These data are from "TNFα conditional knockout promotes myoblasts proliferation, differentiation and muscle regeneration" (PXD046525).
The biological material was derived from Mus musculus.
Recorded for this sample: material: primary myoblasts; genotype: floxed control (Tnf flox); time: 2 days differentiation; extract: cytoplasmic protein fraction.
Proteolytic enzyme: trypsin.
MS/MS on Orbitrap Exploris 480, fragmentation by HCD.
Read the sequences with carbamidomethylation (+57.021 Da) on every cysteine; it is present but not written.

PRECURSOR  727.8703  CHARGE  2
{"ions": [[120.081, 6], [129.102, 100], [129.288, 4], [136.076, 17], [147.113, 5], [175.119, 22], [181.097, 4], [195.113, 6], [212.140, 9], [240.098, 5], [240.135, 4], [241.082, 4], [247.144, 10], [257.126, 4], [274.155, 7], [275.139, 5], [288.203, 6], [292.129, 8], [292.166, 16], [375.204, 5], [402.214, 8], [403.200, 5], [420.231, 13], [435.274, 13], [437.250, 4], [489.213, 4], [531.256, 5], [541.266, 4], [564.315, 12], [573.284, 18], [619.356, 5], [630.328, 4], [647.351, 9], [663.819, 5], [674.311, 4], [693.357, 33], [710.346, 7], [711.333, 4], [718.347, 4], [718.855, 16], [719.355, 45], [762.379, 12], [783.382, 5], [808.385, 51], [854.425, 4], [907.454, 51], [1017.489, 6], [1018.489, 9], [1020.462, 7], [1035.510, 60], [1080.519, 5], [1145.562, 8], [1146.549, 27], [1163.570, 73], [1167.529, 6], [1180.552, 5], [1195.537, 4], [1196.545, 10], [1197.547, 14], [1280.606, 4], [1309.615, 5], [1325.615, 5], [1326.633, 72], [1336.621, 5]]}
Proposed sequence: KYQQVDEEFLR (confident, 99%)
Chemical formula: C65H99N17O21
Theoretical neutral mass: 1453.7201 Da
Error: +4.1 ppm
Matched intensity: 71%
Backbone bonds with an ion: 10 of 10
Protein match: Platelet-derived growth factor receptor beta (Pdgfrb, P05622)
Taxon: Mus musculus
Precursor neutral mass: 1453.726 Da
Fragment matches: 175.119 = y1, 288.203 = y2, 435.274 = y3, 564.315 = y4, 693.357 = y5, 808.385 = y6, 907.454 = y7, 1035.510 = y8, 1163.570 = y9, 1326.633 = y10, 663.819 = y10^2, 292.166 = b2, 647.351 = b5, 762.379 = b6, 1020.462 = b8, 1167.529 = b9, 1280.606 = b10, 1018.489 = y8-17, 1145.562 = y9-18, 1146.549 = y9-17, 573.284 = y9-18^2, 1309.615 = y10-17, 274.155 = b2-18, 275.139 = b2-17, 402.214 = b3-18, 403.200 = b3-17, 531.256 = b4-17, 630.328 = b5-17, 619.356 = a5, 718.855 = p-18^2, 719.355 = p-17^2, 257.126 = internal-QQ, 292.129 = internal-YQ, 120.081 = immonium F, 136.076 = immonium Y